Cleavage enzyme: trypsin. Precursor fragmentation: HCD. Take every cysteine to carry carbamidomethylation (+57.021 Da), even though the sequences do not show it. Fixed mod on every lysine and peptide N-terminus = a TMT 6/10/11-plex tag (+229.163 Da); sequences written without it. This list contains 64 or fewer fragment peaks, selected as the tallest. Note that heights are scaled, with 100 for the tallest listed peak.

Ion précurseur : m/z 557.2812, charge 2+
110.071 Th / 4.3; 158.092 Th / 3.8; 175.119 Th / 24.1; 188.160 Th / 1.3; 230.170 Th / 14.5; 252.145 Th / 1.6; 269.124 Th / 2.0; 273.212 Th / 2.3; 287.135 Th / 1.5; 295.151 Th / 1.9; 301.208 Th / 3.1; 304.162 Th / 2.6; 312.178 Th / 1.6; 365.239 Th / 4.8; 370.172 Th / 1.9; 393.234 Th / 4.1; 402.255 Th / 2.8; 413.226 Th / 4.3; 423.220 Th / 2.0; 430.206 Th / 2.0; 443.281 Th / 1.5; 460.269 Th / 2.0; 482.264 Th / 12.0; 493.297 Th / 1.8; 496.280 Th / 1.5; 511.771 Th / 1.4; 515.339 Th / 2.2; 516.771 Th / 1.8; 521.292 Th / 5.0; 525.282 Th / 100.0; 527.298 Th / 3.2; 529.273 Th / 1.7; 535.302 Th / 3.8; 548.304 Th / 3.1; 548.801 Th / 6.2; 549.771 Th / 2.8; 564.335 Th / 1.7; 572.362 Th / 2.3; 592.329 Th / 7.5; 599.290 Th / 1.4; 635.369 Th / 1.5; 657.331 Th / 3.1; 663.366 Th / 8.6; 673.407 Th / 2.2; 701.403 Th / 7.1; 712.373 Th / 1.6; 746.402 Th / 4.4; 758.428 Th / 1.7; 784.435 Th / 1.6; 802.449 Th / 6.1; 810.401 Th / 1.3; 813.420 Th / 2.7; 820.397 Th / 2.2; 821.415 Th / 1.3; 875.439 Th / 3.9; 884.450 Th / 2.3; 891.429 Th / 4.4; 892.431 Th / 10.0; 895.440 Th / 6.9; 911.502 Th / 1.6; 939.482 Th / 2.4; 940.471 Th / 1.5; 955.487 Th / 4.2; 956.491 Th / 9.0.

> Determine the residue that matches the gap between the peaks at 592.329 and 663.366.
The two peaks differ by 71.037; this matches alanine (A), residue mass 71.037.

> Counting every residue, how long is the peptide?
7 residues long.

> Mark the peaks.
y_1 +R (175.119) | y_2 +E (304.162) | b_1 +Y (393.234) | b_2 +Q (521.292) | b_3 +A (592.329) | b_4 +A (663.366) | b_5 +M(ox) (810.401) | y_1-NH3 (158.092) | y_2-NH3 (287.135) | y_5-CH4SO (529.273) | y_6-CH4SO (657.331) | b_5-CH4SO (746.402) | a_1 (365.239) | a_2 (493.297) | a_3 (564.335) | a_4 (635.369) | p-CH4SO^2 (525.282) | cleaved tag (230.170)

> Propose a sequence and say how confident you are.
YQAAM(ox)ER
Certainty: confident, 99%

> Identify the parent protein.
Prostaglandin reductase-3 (Ptgr3, Q8BGC4, Mus musculus), residues 312 to 318.

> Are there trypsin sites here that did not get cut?
No missed sites.